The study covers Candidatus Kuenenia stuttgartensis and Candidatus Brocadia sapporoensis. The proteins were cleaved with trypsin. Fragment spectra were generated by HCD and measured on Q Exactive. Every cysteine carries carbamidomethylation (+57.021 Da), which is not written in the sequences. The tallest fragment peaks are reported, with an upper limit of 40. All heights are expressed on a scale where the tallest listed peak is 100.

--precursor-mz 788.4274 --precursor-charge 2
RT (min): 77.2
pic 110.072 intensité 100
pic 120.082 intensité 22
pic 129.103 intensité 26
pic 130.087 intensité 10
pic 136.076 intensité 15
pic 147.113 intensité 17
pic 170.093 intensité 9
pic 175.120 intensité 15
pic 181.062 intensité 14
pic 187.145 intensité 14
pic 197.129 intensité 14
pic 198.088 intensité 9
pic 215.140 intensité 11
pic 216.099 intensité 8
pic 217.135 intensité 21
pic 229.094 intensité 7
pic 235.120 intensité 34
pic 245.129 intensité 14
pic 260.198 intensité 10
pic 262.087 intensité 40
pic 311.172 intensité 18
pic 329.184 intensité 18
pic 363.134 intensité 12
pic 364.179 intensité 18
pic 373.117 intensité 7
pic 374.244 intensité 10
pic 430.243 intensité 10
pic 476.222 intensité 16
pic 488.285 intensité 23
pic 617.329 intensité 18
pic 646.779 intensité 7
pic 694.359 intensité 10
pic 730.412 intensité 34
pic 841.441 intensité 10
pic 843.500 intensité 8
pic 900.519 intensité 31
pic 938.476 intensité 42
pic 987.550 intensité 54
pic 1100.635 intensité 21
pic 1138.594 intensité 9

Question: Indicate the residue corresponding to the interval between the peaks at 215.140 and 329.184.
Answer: Measured gap 114.044 versus residue mass 114.043: a match to asparagine (N).

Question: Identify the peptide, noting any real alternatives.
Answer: LTNM[Oxidation]LSGILENNLK, 99%

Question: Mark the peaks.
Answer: 987.550 (y9); 262.087 (int. NM[Oxidation]); 730.412 (y6); 900.519 (y8); 129.103 (y1-H2O); 488.285 (y4); 1100.635 (y10); 329.184 (b3); 617.329 (y5); 311.172 (b3-H2O); 147.113 (y1); 476.222 (b4); 197.129 (b2-H2O); 187.145 (a2); 363.134 (int. TNM[Oxidation]); 215.140 (b2); 374.244 (y3); 260.198 (y2); 130.087 (y1-NH3); 198.088 (int. TN-H2O); 843.500 (y7); 216.099 (int. TN); 229.094 (int. NN)

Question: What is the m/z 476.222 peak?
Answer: The annotation at m/z 476.222 is b4, which stands for the first 4 residues (LTNM), charge 1+.

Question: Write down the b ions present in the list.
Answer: b2, b3 and b4.

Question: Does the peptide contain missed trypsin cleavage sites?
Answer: It has none.

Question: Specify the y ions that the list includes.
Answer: y1, y2, y3, y4, y5, y6, y7, y8, y9 and y10.